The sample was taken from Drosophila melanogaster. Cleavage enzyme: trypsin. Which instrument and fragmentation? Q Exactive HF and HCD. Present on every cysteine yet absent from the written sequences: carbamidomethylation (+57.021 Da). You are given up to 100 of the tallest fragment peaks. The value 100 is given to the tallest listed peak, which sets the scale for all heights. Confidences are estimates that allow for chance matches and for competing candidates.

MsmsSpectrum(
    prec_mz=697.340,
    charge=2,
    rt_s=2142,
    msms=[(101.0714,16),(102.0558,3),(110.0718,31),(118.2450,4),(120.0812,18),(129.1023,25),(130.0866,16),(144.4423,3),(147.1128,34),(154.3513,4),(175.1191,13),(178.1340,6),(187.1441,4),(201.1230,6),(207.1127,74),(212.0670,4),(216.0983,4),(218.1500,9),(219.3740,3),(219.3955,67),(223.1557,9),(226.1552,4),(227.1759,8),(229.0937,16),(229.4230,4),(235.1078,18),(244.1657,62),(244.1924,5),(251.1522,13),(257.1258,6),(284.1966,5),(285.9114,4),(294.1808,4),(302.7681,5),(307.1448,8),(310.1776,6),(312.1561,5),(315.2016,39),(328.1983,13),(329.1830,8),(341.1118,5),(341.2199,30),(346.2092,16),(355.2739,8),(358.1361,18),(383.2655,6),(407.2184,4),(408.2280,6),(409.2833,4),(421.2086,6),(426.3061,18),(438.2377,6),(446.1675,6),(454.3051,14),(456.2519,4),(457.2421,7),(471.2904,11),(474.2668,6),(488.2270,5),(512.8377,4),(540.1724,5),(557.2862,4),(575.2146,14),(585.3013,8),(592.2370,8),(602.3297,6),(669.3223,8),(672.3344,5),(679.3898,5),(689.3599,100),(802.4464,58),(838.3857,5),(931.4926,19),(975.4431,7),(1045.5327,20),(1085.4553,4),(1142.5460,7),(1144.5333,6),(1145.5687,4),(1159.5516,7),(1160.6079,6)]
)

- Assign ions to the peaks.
  y1: 147.11
y2: 218.15
y3: 346.21
y4: 474.27
y5: 602.33
y6: 689.36
y7: 802.45
y8: 931.49
y9: 1045.53
b2: 235.11
b5: 592.24
y1-H2O: 129.10
y1-NH3: 130.09
y2-NH3: 201.12
y3-H2O: 328.20
y3-NH3: 329.18
y4-NH3: 457.24
y5-NH3: 585.30
y6-NH3: 672.33
y10-NH3: 1142.55
b4-NH3: 446.17
b5-NH3: 575.21
a2: 207.11
internal-SQ: 216.10
internal-NN: 229.09
internal-QQ: 257.13
internal-NNE: 358.14
imm(Q): 101.07
imm(E): 102.06
imm(F): 120.08

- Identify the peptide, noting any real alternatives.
  SFNNEISQQQAK - 99%